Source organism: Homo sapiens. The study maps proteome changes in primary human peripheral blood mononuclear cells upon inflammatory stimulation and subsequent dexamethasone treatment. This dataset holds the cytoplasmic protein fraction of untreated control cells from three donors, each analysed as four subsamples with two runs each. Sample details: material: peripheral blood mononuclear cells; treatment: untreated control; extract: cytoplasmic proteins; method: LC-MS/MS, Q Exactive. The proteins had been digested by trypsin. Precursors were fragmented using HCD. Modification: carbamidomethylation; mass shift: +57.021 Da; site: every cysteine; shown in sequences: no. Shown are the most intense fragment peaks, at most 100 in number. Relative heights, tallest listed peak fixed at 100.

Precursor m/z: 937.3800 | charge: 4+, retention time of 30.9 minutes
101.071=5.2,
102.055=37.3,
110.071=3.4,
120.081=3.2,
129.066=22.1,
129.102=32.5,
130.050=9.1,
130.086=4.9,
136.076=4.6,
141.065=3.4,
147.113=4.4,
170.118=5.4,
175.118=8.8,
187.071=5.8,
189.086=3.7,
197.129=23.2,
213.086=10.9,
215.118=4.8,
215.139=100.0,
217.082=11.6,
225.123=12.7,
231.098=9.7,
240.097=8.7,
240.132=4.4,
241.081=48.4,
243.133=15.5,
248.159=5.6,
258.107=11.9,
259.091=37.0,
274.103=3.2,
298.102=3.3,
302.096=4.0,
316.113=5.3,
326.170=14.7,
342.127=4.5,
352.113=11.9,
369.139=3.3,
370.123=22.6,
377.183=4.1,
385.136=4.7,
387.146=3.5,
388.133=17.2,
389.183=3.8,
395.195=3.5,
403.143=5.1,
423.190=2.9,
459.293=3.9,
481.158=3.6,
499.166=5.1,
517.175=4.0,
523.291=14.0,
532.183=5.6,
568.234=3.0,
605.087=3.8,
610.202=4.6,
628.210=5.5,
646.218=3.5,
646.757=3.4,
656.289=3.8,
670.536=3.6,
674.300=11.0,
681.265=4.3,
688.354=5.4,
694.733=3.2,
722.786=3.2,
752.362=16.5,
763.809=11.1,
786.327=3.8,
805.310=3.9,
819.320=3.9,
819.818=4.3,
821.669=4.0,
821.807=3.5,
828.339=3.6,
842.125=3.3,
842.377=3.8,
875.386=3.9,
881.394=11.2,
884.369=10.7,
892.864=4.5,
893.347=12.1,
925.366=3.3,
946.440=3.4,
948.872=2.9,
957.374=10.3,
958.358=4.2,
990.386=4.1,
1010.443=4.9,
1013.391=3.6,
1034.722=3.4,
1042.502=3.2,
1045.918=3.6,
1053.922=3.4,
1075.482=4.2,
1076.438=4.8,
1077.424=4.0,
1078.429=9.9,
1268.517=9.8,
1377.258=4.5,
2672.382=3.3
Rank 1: EITDGEEKTEGEEEQEEEEEEEEEEGGDKM[Oxidation]TK
P(correct): 90%
Also possible: nothing close
Mods: oxidation on M30 | Elemental formula: C147H228N36O76S | Share of listed intensity explained: 49% | Backbone bonds with an ion: 13 of 31 | Organism: Homo sapiens | Observed mass: 3745.491 Da
Identified fragments: a2 = 215.14 | a1 = 102.06 | y1-H2O = 129.10 | int(EEE-H2O) = 370.12 | int(EEE) = 388.13 | y7 = 752.36 | b2 = 243.13 | b3-H2O = 326.17 | y4 = 523.29 | b2-H2O = 225.12 | y8 = 881.39 | y13^2 = 763.81 | y16^2 = 957.37 | y11 = 1268.52 | y2 = 248.16 | int(GEE) = 316.11 | immonium Q = 101.07 | int(TDGE) = 403.14 | y1-NH3 = 130.09 | y9 = 1010.44 | y15^2 = 892.86 | y1 = 147.11 | y14-NH3^2 = 819.82 | y10-CH4SO = 1075.48 | y3-H2O = 377.18 | int(DGE) = 302.10 | int(EEEE) = 517.18 | y18-NH3^2 = 1077.42 | y14-H2O^2 = 819.32 | y4-CH4SO = 459.29 | y14^2 = 828.34 | y17-NH3^2 = 1013.39 | y3 = 395.20 | y9-CH4SO = 946.44 | int(GEE-H2O) = 298.10 | int(TDG) = 274.10 | y16-NH3^2 = 948.87